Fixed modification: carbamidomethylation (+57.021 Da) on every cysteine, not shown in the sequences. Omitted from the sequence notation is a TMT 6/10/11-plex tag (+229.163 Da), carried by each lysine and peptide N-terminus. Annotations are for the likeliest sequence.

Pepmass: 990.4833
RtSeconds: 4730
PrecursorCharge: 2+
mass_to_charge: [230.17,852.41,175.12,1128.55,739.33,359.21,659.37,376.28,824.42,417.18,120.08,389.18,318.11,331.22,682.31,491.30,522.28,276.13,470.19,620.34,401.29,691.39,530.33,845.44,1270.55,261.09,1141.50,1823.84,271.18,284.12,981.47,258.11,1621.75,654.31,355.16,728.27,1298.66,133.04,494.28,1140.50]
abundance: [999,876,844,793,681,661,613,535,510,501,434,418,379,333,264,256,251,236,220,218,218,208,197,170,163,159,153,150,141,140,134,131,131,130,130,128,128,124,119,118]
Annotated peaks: y(1) +R (175.12) | y(3) +LL (401.29) | y(4) +E (530.33) | y(5) +E (659.37) | y(7) +AD (845.44) | y(10) +PGE (1128.55) | y(12) +GI (1298.66) | y(14) +YC (1621.75) | b(1) +E (359.21) | b(2) +Y (522.28) | b(3) +C (682.31) | b(4) +G (739.33) | b(5) +I (852.41) | y(2)-17 (271.18) | a(1) (331.22) | a(2) (494.28) | a(3) (654.31) | a(5) (824.42) | precursor-18(2+) (981.47) | int GEA (258.11) | int PGE (284.12) | int PGEA (355.16) | int PGEAD (470.19) | Imm-C(cam) (133.04) | tag ion (230.17)
Candidates, best first:
  EYCGIPGEADEELLR | 0.99
Modifications: only the fixed ones
Chemical formula: C82[13C]4H135N20[15N]O30S
Theoretical neutral mass: 1978.9509 Da
Share of listed intensity explained: 69%
Order taken from the database: P6-E8, A9-D10

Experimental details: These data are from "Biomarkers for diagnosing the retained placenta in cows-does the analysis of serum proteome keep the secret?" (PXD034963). Material from Bos taurus was analysed. Sample conditions: material: serum; time: 12-24 h after calving; mixed groups: retained placenta and physiologic puerperium samples plus pooled internal standard. Proteins were digested with trypsin. Measured on Q Exactive.